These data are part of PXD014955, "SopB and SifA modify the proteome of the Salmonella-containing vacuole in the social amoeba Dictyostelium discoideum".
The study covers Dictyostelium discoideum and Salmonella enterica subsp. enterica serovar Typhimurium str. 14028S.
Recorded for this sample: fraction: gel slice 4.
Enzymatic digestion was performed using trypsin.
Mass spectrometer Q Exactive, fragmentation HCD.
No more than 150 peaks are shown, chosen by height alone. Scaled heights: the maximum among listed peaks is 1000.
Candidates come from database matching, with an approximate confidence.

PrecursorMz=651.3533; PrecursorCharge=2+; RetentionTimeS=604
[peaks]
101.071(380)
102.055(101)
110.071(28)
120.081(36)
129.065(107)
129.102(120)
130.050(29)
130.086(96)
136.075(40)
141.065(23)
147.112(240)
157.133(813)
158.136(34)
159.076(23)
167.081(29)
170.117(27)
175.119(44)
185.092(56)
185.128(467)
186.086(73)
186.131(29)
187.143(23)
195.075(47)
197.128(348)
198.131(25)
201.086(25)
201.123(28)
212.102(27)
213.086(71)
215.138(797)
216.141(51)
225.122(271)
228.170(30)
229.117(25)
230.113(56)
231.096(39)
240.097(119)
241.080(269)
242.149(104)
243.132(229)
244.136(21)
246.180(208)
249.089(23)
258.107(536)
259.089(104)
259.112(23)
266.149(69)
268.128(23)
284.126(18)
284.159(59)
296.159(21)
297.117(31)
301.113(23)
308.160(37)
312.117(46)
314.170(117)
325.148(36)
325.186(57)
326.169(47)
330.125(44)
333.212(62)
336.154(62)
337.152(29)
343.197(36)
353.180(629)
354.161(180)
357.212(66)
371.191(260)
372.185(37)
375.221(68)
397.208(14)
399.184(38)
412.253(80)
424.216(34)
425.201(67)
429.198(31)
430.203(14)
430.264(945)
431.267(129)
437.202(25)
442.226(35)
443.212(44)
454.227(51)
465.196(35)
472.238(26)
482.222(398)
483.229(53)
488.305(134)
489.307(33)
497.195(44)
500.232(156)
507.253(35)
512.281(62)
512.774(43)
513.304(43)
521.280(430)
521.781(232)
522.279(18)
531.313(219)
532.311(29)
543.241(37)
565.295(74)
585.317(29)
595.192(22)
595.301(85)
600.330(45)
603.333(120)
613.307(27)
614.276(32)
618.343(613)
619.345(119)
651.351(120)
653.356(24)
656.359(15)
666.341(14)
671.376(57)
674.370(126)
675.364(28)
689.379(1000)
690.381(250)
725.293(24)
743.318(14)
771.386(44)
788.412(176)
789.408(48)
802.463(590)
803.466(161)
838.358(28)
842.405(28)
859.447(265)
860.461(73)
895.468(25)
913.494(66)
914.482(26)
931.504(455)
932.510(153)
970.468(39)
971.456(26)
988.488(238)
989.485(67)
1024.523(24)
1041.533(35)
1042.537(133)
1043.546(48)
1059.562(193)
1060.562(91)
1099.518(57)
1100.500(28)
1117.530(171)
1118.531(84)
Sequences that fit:
1) EIQELASTPSVK, probability 0.99
Modifications: none
Chemical formula: C56H96N14O21
Calculated mass: 1300.6874 Da
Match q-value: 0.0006
Protein's organism: Dictyostelium discoideum
Measured neutral mass: 1300.692 Da
Residues the ladder does not order: E1-I2
Identified fragments: 147.112 (y1) | 246.180 (y2) | 333.212 (y3) | 430.264 (y4) | 531.313 (y5) | 618.343 (y6) | 689.379 (y7) | 802.463 (y8) | 931.504 (y9) | 1059.562 (y10) | 243.132 (b2) | 371.191 (b3) | 500.232 (b4) | 771.386 (b7) | 129.102 (y1-H2O) | 130.086 (y1-NH3) | 228.170 (y2-H2O) | 412.253 (y4-H2O) | 513.304 (y5-H2O) | 600.330 (y6-H2O) | 913.494 (y9-H2O) | 914.482 (y9-NH3) | 1042.537 (y10-NH3) | 521.280 (y10-H2O++) | 225.122 (b2-H2O) | 353.180 (b3-H2O) | 354.161 (b3-NH3) | 482.222 (b4-H2O) | 595.301 (b5-H2O) | 666.341 (b6-H2O) | 102.055 (a1) | 215.138 (a2) | 343.197 (a3) | 472.238 (a4) | 651.351 (p++) | 141.065 (int AS-H2O) | 157.133 (int LA-CO) | 159.076 (int AS) | 167.081 (int PS-H2O) | 185.092 (int PS) | 185.128 (int LA) | 230.113 (int QE-CO) | 240.097 (int QE-H2O) | 242.149 (int IQ) | 258.107 (int QE) | 266.149 (int PSV-H2O) | 284.159 (int PSV) | 296.159 (int ELA-H2O) | 314.170 (int ELA) | 442.226 (int QELA) | 101.071 (Q immonium) | 158.136 (int LA-CO isotope) | 186.131 (int LA isotope) | 216.141 (a2 isotope) | 244.136 (b2 isotope) | 259.112 (int QE isotope) | 431.267 (y4 isotope) | 483.229 (b4-H2O isotope) | 521.781 (y10-H2O++ isotope) | 522.279 (y10-H2O++ 2nd isotope) | 532.311 (y5 isotope) | 619.345 (y6 isotope) | 690.381 (y7 isotope) | 803.466 (y8 isotope) | 932.510 (y9 isotope) | 1043.546 (y10-NH3 isotope) | 1060.562 (y10 isotope)